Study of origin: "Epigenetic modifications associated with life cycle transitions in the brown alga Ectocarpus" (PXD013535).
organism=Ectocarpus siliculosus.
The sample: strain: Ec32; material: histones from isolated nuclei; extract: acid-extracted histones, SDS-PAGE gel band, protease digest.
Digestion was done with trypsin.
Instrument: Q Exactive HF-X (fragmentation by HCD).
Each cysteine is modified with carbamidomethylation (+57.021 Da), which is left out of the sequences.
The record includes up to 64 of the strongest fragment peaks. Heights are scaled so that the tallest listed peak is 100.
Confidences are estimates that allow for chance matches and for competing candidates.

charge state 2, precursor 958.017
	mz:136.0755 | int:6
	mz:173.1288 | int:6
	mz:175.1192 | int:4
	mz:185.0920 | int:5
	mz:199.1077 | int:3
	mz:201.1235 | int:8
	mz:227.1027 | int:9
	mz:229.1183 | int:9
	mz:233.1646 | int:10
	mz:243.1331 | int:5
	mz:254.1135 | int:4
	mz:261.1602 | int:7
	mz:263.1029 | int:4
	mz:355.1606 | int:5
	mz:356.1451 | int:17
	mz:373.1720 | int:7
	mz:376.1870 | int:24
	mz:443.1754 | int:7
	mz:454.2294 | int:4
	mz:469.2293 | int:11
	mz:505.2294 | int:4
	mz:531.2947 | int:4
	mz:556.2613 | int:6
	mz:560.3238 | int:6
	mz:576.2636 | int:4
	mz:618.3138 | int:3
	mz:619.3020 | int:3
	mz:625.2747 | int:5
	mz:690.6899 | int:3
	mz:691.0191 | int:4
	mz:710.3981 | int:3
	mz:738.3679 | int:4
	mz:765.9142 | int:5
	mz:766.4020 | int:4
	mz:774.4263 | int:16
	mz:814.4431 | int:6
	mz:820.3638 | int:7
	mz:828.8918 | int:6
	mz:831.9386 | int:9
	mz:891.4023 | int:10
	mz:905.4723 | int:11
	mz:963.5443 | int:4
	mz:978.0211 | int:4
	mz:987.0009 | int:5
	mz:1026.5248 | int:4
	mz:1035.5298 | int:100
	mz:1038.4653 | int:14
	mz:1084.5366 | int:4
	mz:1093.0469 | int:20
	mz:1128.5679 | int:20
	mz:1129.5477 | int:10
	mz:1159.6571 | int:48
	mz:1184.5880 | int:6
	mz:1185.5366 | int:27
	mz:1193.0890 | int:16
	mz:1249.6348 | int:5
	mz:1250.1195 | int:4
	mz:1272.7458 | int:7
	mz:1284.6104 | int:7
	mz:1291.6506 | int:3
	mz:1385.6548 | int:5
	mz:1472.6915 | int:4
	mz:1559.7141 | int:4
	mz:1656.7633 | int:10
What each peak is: a2 at 173.1288, b2 at 201.1235, int(PEE) at 356.1451, int(SPEE) at 443.1754, int(PEEL) at 469.2293, b6-H2O at 625.2747, b7-H2O at 738.3679, y14(2+) at 765.9142, y15(2+) at 814.4431, y9 at 963.5443, b10-H2O at 1035.5298, y11 at 1159.6571, y12 at 1272.7458
Proposed sequence: SLSPEELPVTESLATTLK (good, 90%)
PTMs: none
Molecular formula: C84H143N19O31
Intensity explained: 37%
Backbone bonds with an ion: 6 of 17
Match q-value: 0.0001
Taxon: Ectocarpus siliculosus
Residues whose order the peaks leave open: S1-L2, P8-V9, T10-K18